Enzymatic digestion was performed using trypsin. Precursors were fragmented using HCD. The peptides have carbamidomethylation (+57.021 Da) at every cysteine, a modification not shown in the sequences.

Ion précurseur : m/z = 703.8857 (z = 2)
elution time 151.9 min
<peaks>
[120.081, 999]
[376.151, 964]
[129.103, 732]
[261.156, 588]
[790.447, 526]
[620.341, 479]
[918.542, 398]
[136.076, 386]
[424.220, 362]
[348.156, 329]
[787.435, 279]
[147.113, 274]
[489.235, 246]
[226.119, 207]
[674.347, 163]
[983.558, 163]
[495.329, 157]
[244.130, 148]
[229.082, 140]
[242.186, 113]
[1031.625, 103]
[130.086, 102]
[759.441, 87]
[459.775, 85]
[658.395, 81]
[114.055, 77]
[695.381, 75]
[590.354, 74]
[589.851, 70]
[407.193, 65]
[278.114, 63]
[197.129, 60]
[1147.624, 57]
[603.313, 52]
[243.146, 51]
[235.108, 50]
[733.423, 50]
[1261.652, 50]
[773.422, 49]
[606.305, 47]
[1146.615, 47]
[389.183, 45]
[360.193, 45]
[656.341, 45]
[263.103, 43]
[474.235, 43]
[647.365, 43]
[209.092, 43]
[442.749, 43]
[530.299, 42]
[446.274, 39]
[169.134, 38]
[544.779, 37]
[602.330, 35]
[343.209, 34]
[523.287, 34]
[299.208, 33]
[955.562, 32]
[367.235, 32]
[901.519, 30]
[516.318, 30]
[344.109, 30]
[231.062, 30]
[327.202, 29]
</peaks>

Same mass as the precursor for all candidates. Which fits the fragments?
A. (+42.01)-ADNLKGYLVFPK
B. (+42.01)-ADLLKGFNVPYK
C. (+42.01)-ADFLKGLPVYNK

Best fit: C
Matches among the b and y ions: 5 for A, 7 for B and 22 for C.

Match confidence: 0.99
Identified fragments: 147.113 = y(1), 261.156 = y(2), 424.220 = y(3), 523.287 = y(4), 620.341 = y(5), 733.423 = y(6), 790.447 = y(7), 918.542 = y(8), 459.775 = y(8)++, 1031.625 = y(9), 516.318 = y(9)++, 589.851 = y(10)++, 647.365 = y(11)++, 114.055 = b(1), 229.082 = b(2), 376.151 = b(3), 489.235 = b(4), 674.347 = b(6), 787.435 = b(7), 442.749 = b(8)++, 983.558 = b(9), 1146.615 = b(10), 129.103 = y(1)-H2O, 130.086 = y(1)-NH3, 243.146 = y(2)-H2O, 244.130 = y(2)-NH3, 407.193 = y(3)-NH3, 603.313 = y(5)-NH3, 773.422 = y(7)-NH3, 901.519 = y(8)-NH3, 656.341 = b(6)-H2O, 348.156 = a(3), 759.441 = a(7), 955.562 = a(9), 695.381 = parent-NH3++, 169.134 = int(PV-CO), 197.129 = int(PV), 235.108 = int(DF-CO), 242.186 = int(LK), 263.103 = int(DF), 278.114 = int(YN), 299.208 = int(LKG), 360.193 = int(PVY), 367.235 = int(GLPV), 446.274 = int(FLKG), 474.235 = int(PVYN), 120.081 = Imm-F, 136.076 = Imm-Y, 590.354 = y(10)++ 13C, 1147.624 = b(10) 13C